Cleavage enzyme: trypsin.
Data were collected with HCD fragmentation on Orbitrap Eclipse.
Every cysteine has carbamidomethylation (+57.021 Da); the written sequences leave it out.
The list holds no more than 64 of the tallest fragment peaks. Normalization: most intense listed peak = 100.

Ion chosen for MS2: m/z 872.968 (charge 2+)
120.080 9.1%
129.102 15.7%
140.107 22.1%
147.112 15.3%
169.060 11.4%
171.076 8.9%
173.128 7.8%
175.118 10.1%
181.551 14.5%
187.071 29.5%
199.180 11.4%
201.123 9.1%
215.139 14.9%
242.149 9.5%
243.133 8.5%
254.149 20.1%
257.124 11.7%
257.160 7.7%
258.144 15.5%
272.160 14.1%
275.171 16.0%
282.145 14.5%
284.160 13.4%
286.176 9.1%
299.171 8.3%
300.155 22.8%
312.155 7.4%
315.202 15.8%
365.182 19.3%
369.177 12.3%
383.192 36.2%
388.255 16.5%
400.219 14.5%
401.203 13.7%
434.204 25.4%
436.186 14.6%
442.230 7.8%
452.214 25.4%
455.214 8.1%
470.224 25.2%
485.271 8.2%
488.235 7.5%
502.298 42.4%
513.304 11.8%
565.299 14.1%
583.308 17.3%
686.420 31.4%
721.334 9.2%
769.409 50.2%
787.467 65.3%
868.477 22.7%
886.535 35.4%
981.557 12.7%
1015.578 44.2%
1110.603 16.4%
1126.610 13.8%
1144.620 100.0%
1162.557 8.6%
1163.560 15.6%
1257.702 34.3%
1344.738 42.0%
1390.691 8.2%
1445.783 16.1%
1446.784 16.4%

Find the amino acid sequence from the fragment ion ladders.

Precursor neutral mass is 1743.921 Da (m/z 872.968, charge state 2+).

The y series is read from the C-terminus and starts from water plus a proton (19.018):
y1 147.112: +128.094 = K
y2 275.171: +128.059 = Q
y3 388.255: +113.084 = L/I
y4 502.298: +114.043 = N
y? 686.420: +184.122 = a gap consistent with A + L/I
y? 787.467: +101.047 = T
y? 886.535: +99.068 = V
y? 1015.578: +129.043 = E
y? 1144.620: +129.042 = E
y? 1257.702: +113.082 = L/I
y? 1344.738: +87.036 = S
y? 1445.783: +101.045 = T
Difference between MH+ and the last y ion: 299.15 = a gap consistent with L/I + W

b ladder from the N-terminus, baseline proton = 1.007:
b? 187.071: +186.064 = a gap consistent with W, or A + D, or E + G
b? 300.155: +113.084 = L/I
b? 401.203: +101.048 = T
b? 488.235: +87.032 = S

Partial sequence: [186.064]LTSLEEVT[184.122]NLQK. Any L could be I.

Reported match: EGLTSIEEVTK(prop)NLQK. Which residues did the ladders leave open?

EG weighs 186.064, for the gap of 186.064.
K(prop) weighs 184.121, for the gap of 184.122.
The peptide's calculated mass is 1743.925 Da.

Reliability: very likely
Annotated peaks: 147.112: y1+, 275.171: y2+, 388.255: y3+, 502.298: y4+, 686.420: y5+, 787.467: y6+, 886.535: y7+, 1015.578: y8+, 1144.620: y9+, 1257.702: y10+, 1344.738: y11+, 1445.783: y12+, 187.071: b2+, 300.155: b3+, 401.203: b4+, 488.235: b5+, 129.102: y1-H2O+, 257.160: y2-H2O+, 258.144: y2-NH3+, 485.271: y4-NH3+, 1126.610: y9-H2O+, 169.060: b2-H2O+, 282.145: b3-H2O+, 383.192: b4-H2O+, 470.224: b5-H2O+, 583.308: b6-H2O+, 272.160: a3+, 173.128: internal SI-CO, 201.123: internal SI, 215.139: internal LT, 242.149: internal LQ, 243.133: internal IE, 286.176: internal TK(prop), 299.171: internal K(prop)N, 400.219: internal TK(prop)N, 513.304: internal TK(prop)NL, 1446.784: y12+ iso1